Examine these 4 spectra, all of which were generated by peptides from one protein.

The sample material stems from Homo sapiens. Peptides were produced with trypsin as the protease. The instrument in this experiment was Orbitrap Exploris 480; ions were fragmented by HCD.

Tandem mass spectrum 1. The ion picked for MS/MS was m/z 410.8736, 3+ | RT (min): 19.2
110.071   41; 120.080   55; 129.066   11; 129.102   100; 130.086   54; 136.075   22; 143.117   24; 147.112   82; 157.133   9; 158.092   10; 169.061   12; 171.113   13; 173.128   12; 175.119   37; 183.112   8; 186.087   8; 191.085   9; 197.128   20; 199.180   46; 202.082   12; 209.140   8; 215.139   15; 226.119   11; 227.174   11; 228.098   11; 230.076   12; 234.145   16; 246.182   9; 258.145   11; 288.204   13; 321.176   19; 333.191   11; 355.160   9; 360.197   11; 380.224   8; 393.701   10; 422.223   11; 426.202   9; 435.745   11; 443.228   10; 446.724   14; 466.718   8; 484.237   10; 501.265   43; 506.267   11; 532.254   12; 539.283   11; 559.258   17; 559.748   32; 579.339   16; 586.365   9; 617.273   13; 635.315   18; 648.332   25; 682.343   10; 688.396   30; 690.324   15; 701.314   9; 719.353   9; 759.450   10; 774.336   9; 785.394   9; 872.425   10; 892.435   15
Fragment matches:
147.112  y1+ +K
501.265  y4+ +PQE
648.332  y5+ +F
785.394  y6+ +H
872.425  y7+ +S
171.113  b2+ +LG
258.145  b3+ +S
129.102  y1-H2O+
130.086  y1-NH3+
484.237  y4-NH3+
143.117  a2+
355.160  internal PQE
110.071  imm. H
120.080  imm. F
Sequence: LGSTSHFPQEK
Match probability: 0.99
Close rivals: none

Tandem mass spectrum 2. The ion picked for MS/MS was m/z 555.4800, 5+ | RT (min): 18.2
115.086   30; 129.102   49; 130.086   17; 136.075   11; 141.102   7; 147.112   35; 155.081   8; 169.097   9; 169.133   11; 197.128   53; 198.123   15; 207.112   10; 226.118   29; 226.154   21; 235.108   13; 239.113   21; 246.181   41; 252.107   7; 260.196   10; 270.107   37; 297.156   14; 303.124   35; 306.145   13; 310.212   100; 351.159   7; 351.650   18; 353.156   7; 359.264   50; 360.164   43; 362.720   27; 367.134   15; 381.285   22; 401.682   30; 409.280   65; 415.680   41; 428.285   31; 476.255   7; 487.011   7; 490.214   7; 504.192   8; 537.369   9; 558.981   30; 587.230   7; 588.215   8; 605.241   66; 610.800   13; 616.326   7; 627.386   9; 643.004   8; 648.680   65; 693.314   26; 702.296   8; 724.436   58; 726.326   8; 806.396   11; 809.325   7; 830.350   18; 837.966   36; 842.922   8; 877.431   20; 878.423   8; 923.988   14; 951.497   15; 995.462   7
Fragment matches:
147.112  y1+ +K
260.196  y2+ +L
428.285  y4+ +PA
627.386  y6+ +AQ
724.436  y7+ +P
362.720  y7++
837.966  y16++
558.981  y16+++
923.988  y18++ +GD
616.326  y18+++
648.680  y19+++ +P
239.113  b2+ +TH
353.156  b3+ +N
490.214  b4+ +H
605.241  b5+ +D
303.124  b5++
702.296  b6+ +P
351.650  b6++
830.350  b7+ +Q
415.680  b7++
129.102  y1-H2O+
130.086  y1-NH3+
587.230  b5-H2O+
588.215  b5-NH3+
270.107  internal PGD
297.156  internal PAQ
367.134  internal NHD
504.192  internal HNHD
Sequence: THNHDPQPGDPNSRPSSPKPAQPALK
Match probability: 0.99
Close rivals: none

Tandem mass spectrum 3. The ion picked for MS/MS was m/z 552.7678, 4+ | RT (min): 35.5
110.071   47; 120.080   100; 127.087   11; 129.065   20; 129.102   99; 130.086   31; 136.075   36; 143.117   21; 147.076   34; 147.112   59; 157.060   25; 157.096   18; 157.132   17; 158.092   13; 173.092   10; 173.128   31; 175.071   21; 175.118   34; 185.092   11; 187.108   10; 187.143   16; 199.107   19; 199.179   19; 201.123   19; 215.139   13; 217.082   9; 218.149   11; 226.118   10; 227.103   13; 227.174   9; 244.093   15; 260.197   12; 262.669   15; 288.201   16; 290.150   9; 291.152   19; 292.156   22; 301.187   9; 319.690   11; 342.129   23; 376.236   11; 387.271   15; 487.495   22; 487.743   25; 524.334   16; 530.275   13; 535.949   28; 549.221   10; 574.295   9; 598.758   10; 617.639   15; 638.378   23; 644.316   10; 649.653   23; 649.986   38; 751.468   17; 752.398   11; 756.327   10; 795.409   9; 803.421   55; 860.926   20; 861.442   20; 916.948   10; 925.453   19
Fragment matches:
175.118  y1+ +R
288.201  y2+ +L
387.271  y3+ +V
524.334  y4+ +H
262.669  y4++
638.378  y5+ +N
319.690  y5++
751.468  y6+ +L
376.236  y6++
803.421  y13++
535.949  y13+++
860.926  y14++ +D
574.295  y14+++
925.453  y15++ +E
649.653  y16+++ +P
487.495  y16++++
175.071  b2+ +SS
158.092  y1-NH3+
916.948  y15-NH3++
157.060  b2-H2O+
244.093  b3-H2O+
147.076  a2+
342.129  internal PED
110.071  imm. H
487.743  y16++++ isotope
649.986  y16+++ isotope
Sequence: SSSPEDPERDEEVLNHVLR
Match probability: 0.99
Close rivals: none

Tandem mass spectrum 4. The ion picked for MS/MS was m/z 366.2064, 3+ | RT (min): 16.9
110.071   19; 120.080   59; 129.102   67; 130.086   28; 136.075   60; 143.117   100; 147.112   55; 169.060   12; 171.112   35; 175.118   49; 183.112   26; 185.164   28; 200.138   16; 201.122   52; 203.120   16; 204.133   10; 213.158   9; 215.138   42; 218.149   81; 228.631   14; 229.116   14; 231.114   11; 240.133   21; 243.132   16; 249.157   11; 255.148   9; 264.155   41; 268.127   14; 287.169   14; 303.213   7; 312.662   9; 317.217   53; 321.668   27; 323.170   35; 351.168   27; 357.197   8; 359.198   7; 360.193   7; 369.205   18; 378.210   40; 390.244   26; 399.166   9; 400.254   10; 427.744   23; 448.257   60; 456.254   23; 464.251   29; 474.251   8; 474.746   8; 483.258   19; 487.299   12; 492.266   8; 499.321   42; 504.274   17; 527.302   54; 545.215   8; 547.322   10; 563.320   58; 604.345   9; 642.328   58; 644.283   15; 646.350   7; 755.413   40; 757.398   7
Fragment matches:
175.118  y1+ +R
303.213  y2+ +K
390.244  y3+ +S
527.302  y4+ +H
264.155  y4++
642.328  y5+ +D
321.668  y5++
755.413  y6+ +L
378.210  y6++
427.744  y7++ +V
492.266  y8++ +E
243.132  b2+ +LE
255.148  y4-H2O++
312.662  y5-H2O++
369.205  y6-H2O++
483.258  y8-H2O++
215.138  a2+
110.071  imm. H
Sequence: LEVLDHSKR
Match probability: 0.99
Close rivals: none

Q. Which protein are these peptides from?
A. Epidermal growth factor receptor kinase substrate 8-like protein 3 (EPS8L3, Q8TE67).

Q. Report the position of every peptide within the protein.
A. SSSPEDPERDEEVLNHVLR (229-247), LGSTSHFPQEK (418-428), THNHDPQPGDPNSRPSSPKPAQPALK (429-454), LEVLDHSKR (477-485).

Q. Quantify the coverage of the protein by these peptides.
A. Residues covered: 65; residues in the protein: 593; coverage: 11%.